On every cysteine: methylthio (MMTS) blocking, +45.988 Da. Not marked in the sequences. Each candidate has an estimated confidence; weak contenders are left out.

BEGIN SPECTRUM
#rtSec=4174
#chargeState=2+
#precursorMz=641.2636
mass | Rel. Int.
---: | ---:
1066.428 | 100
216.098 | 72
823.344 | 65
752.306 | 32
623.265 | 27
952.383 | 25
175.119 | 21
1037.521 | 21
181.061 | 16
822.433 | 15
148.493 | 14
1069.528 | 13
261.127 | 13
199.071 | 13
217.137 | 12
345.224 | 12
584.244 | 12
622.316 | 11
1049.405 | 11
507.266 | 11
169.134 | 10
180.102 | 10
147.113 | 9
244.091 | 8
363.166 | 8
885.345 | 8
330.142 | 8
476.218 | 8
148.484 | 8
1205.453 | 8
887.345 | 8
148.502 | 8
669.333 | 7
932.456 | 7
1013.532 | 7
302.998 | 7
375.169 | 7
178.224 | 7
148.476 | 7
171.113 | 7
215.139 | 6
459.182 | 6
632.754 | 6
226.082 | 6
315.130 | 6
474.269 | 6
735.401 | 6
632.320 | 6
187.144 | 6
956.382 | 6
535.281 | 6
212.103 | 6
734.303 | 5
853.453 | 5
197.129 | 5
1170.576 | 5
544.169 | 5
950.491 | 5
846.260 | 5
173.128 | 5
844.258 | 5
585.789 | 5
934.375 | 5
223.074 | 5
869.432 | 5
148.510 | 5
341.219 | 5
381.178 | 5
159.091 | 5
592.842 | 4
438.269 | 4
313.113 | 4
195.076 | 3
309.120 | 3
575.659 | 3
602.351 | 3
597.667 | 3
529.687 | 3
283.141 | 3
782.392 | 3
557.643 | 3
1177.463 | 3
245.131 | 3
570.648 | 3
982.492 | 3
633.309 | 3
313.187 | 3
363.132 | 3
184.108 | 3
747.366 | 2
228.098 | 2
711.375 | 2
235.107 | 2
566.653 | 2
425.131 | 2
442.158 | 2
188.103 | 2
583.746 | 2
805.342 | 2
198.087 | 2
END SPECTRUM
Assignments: y1 +R 175.119 | y3 +GL 345.224 | y4 +E 474.269 | y5 +C 623.265 | y6 +E 752.306 | y7 +A 823.344 | y8 +E 952.383 | y9 +N 1066.428 | b2 +SQ 216.098 | b3 +N 330.142 | b4 +E 459.182 | y8-H2O 934.375 | y9-NH3 1049.405 | y10-NH3 1177.463 | b2-H2O 198.087 | b2-NH3 199.071 | b3-NH3 313.113 | b4-NH3 442.158 | a2 188.103 | p-NH3++ 632.754 | int GL 171.113 | int NE-H2O 226.082 | int NE 244.091 | int NEA 315.130
Assignment: SQNEAECEGLR
How sure: 99%
Close rivals: none in contention
Share of listed intensity explained: 49%
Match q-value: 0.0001
Protein match: Protein regulator of cytokinesis 1 (Prc1, Q99K43)
Measured neutral mass: 1280.513 Da
Residues whose order the peaks leave open: S1-Q2, G9-L10

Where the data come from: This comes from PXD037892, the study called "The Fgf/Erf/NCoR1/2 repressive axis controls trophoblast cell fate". Sample species: Mus musculus. The sample: strain: TSGFP trophoblast stem cell line; material: trophoblast stem cells; genotype: Tbl1x-3xFlag overexpression; treatment: PD0325901; dose: 3 µM; extract: anti-FLAG co-immunoprecipitation of nuclear extract, on-bead digest; method: Orbitrap Fusion Lumos. Protein cleavage by trypsin. Fragmented by HCD.